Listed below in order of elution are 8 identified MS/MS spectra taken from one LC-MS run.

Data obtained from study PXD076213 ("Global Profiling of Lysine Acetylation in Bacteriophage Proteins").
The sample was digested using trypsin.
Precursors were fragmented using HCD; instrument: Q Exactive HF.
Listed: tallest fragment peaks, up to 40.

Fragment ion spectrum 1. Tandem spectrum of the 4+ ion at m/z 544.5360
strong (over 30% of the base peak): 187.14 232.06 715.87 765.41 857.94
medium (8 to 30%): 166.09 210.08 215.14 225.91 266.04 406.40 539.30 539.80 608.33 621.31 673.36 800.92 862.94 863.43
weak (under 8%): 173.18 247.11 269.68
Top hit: TIVM[Oxidation]NAVSQHFRPEFINR
Est. probability: 90%
Modified residues: oxidation on M4 | Bonds covered: 8 of 17 | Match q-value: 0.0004
Annotated peaks: a2 187.14 | b2 215.14 | int VM[Oxidation] 247.11 | y8 2+ 539.80 | y9 2+ 608.33 | y15 3+ 621.31 | y11 2+ 715.87 | y12 2+ 765.41 | y13 2+ 800.92 | y14 2+ 857.94

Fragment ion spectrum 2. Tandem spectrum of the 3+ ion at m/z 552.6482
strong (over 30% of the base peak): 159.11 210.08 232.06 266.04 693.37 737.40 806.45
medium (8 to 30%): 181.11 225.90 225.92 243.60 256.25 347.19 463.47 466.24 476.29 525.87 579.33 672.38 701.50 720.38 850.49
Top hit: SVAHALNILNFSNKK
Est. probability: 90%
Modified residues: none | Bonds covered: 6 of 14 | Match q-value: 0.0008
Annotated peaks: a2 159.11 | b7 2+ 347.19 | b5 466.24 | y4 476.29 | b6 579.33 | b7 693.37 | y6-NH3 720.38 | y6 737.40 | b8 806.45 | y7 850.49

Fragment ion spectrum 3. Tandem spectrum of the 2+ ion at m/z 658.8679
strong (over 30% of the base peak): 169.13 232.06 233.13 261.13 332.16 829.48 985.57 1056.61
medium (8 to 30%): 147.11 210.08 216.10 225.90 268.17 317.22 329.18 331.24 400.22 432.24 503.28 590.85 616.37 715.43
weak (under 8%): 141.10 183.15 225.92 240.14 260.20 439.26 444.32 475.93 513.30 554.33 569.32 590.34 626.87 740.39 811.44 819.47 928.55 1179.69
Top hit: M[Oxidation]IAGVNVLADAVK
Est. probability: 99%
Modified residues: oxidation on M1 | Bonds covered: 10 of 12 | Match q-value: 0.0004
Annotated peaks: y1 147.11 | a2 233.13 | b2 261.13 | b3-CH4SO 268.17 | y3 317.22 | b3 332.16 | y4 432.24 | y5 503.28 | y6 616.37 | precursor-CH4SO 2+ 626.87 | y7 715.43 | y8 829.48 | y9 928.55 | y10 985.57 | y11 1056.61

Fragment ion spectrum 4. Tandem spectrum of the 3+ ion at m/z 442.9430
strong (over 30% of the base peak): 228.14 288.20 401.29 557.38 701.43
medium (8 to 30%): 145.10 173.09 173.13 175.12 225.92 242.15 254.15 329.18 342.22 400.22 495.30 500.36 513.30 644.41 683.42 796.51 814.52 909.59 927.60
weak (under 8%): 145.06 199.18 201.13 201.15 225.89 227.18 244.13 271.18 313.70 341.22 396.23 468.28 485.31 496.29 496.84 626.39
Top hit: ATVQLLGSGVILR
Est. probability: 99%
Modified residues: none | Bonds covered: 10 of 12 | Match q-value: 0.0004
Annotated peaks: int GS 145.06 | a2 145.10 | b2 173.09 | int TV-CO 173.13 | y1 175.12 | int LL-CO 199.18 | int TV 201.13 | y3 2+ 201.15 | int LL 227.18 | int VQ 228.14 | int QL 242.15 | int SGV 244.13 | b3-H2O 254.15 | y2-NH3 271.18 | y2 288.20 | y6-H2O 2+ 313.70 | int TVQ 329.18 | int VQL 341.22 | y7-H2O 2+ 342.22 | b4 400.22 | y3 401.29 | a5 485.31 | b5-H2O 495.30 | y4 500.36 | b5 513.30 | y5 557.38 | b6 626.39 | y6 644.41 | b7 683.42 | y7 701.43 | y8-H2O 796.51 | y8 814.52 | y9-H2O 909.59 | y9 927.60

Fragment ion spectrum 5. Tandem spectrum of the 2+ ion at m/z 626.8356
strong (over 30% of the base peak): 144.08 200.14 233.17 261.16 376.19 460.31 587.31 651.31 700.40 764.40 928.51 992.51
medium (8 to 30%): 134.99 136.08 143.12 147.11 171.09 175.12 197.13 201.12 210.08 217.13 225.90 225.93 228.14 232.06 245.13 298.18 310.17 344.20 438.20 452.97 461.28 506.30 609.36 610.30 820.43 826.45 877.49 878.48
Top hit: LFDIISEM[Oxidation]IR
Est. probability: 99%
Modified residues: oxidation on M8 | Bonds covered: 5 of 9 | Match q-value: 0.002
Annotated peaks: y1 175.12 | int IS 201.12 | a2 233.17 | b2 261.16 | b3 376.19 | y5-CH4SO 587.31 | y5 651.31 | y6-CH4SO 700.40 | y6 764.40 | y7 877.49 | y8-CH4SO 928.51 | y8 992.51

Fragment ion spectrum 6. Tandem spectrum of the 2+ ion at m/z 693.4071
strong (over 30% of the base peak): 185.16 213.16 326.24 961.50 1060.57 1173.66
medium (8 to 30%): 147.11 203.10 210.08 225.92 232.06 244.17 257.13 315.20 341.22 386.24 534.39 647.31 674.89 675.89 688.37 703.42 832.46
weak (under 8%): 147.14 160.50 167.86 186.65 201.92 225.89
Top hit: LVLVEEFAVAAPK
Est. probability: 99%
Modified residues: none | Bonds covered: 9 of 12 | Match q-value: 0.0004
Annotated peaks: y1 147.11 | a2 185.16 | b2 213.16 | y2 244.17 | y3 315.20 | b3 326.24 | y4 386.24 | y7 703.42 | y8 832.46 | y9 961.50 | y10 1060.57 | y11 1173.66

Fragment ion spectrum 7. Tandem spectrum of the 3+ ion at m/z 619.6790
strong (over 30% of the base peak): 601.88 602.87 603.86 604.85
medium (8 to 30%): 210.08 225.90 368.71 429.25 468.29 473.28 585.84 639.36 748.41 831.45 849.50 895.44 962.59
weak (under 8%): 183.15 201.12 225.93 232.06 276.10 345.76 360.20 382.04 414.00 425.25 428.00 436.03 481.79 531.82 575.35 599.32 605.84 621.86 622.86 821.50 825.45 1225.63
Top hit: GATGRPVPLLM[Oxidation]QFLANR
Est. probability: 90%
Modified residues: oxidation on M11 | Bonds covered: 7 of 16 | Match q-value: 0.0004
Annotated peaks: y3 360.20 | b8 2+ 368.71 | b9 2+ 425.25 | y4 473.28 | b10 2+ 481.79 | int PLLM[Oxidation]Q 599.32 | b7 639.36 | y6 748.41 | a9 821.50 | y7-CH4SO 831.45 | b9 849.50 | y7 895.44 | b10 962.59

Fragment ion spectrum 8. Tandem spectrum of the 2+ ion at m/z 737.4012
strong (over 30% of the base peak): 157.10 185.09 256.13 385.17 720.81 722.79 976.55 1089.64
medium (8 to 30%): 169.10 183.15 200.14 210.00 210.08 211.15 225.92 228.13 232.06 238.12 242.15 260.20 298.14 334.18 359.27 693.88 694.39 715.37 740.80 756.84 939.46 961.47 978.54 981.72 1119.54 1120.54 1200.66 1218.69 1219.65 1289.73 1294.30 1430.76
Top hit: SPAELGSTMLQVLK
Est. probability: 90%
Modified residues: none | Bonds covered: 7 of 13 | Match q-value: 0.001
Annotated peaks: a2 157.10 | b2 185.09 | a3 228.13 | b3-H2O 238.12 | b3 256.13 | y2 260.20 | int PAE 298.14 | y3 359.27 | b4 385.17 | y13 2+ 693.88 | y13 2+ 13C 694.39 | y9 976.55 | y10 1089.64 | y11-H2O 1200.66 | y11 1218.69 | y12 1289.73